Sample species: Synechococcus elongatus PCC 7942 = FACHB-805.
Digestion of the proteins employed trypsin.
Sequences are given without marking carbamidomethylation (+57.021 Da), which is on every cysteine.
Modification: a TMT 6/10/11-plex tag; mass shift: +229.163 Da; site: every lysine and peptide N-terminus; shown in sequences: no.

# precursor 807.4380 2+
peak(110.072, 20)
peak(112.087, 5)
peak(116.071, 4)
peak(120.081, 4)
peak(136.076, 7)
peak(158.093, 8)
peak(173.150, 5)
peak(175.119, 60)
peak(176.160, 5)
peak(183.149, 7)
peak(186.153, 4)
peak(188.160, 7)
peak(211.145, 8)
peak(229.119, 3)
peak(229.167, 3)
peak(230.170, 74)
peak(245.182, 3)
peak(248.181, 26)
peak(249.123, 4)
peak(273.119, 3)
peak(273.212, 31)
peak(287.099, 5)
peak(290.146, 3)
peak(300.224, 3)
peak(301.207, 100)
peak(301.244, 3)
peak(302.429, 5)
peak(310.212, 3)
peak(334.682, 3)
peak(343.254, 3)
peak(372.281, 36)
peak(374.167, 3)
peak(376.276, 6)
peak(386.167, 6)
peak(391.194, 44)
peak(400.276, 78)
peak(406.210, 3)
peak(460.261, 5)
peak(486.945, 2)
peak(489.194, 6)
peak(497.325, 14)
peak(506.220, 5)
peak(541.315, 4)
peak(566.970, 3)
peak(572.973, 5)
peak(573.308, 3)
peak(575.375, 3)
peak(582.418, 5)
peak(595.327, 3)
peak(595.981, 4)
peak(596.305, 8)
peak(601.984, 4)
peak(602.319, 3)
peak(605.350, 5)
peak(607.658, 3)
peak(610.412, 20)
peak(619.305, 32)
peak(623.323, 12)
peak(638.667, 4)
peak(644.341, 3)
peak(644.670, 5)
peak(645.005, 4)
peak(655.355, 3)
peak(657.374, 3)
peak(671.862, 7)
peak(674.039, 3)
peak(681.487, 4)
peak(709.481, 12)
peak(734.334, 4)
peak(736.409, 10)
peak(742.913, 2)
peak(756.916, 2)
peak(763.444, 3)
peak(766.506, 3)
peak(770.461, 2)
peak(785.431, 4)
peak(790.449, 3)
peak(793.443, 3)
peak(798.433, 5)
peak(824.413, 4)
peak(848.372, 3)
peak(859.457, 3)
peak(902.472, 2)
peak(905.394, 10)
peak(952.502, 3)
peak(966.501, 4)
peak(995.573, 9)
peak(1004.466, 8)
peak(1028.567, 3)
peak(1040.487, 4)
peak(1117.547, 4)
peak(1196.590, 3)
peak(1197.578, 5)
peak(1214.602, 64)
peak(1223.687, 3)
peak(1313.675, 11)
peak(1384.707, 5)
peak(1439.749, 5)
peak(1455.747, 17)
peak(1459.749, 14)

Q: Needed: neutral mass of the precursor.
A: Applying (m/z − 1.00728) × 2 yields 1612.861 Da.

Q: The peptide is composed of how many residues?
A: Residues: 13.

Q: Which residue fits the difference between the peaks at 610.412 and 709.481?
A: For a gap of 99.069, the match is valine (V), with residue mass 99.068.

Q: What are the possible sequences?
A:
1) AVPLVGNDIDTDR, probability 99%

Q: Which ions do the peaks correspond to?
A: 301.207 is b1, 400.276 is b2, 230.170 is cleaved tag, 1214.602 is y11, 175.119 is y1, 391.194 is y3, 372.281 is a2, 619.305 is y5, 273.212 is a1, 610.412 is b4, 497.325 is b3, 709.481 is b5, 1313.675 is y12, 905.394 is y8, 995.573 is b8, 211.145 is internal PL, 596.305 is internal PLVGND, 158.093 is y1-NH3, 1004.466 is y9, 183.149 is internal PL-CO, 489.194 is y4-NH3, 386.167 is internal VGND, 798.433 is precursor-H2O++, 287.099 is internal GND, 1197.578 is y11-NH3, 112.087 is Imm-R-NH3, 506.220 is y4, 582.418 is a4, 1439.749 is b12, 734.334 is y6, 1117.547 is y10, 681.487 is a5, 1223.687 is b10, 310.212 is internal VPL, 374.167 is y3-NH3, 273.119 is y2-NH3, 766.506 is b6, 290.146 is y2, 848.372 is y7, 1196.590 is y11-H2O, 229.119 is internal DI